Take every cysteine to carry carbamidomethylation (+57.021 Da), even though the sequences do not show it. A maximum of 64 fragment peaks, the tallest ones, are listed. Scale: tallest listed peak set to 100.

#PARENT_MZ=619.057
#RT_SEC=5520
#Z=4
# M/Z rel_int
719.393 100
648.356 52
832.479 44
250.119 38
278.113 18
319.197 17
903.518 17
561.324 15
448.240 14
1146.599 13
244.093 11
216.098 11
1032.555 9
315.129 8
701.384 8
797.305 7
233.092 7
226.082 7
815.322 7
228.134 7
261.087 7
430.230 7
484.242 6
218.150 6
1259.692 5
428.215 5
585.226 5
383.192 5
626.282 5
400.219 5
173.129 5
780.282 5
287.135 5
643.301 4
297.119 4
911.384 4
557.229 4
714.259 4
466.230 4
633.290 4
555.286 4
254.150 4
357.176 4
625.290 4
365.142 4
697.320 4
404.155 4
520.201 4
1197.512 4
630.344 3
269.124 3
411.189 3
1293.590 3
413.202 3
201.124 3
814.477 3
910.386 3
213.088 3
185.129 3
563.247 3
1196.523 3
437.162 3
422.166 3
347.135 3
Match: NYSGYETLNTALNEAIASLETAK, very high
PTMs: none
Chemical formula: C107H169N27O40
Monoisotopic mass: 2472.2020 Da
Intensity explained: 84%
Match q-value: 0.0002
Order not fixed by the main ion series: N1-Y2, E6-T7, L8-A11, A22-K23
Assignments:
719.393	y_7
648.356	y_6
832.479	y_8
250.119	a_2
278.113	b_2
319.197	y_3
903.518	y_9
561.324	y_5
448.240	y_4
1146.599	y_11
244.093	internal NE
216.098	internal NT
1032.555	y_10
315.129	internal NEA
701.384	y_7-H2O
797.305	b_7-H2O
226.082	internal NE-H2O
815.322	b_7
228.134	internal LN
261.087	b_2-NH3
430.230	y_4-H2O
218.150	y_2
1259.692	y_12
428.215	internal ALNE
585.226	b_5
400.219	internal LNTA
287.135	internal NTA
297.119	internal NEA-H2O
911.384	b_8-NH3
357.176	internal LNE
365.142	b_3
404.155	b_4-H2O
1197.512	b_11-NH3
630.344	y_12^2
269.124	internal NTA-H2O
201.124	y_2-NH3
910.386	b_8-H2O
185.129	internal AL
1196.523	b_11-H2O
422.166	b_4
347.135	b_3-H2O

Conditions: Sampled organism(s): Segatella baroniae B14. Experimental condition: strain: B14; material: cells; medium: M2-B. The digest was prepared with trypsin. Fragment spectra were generated by HCD and measured on Q Exactive HF.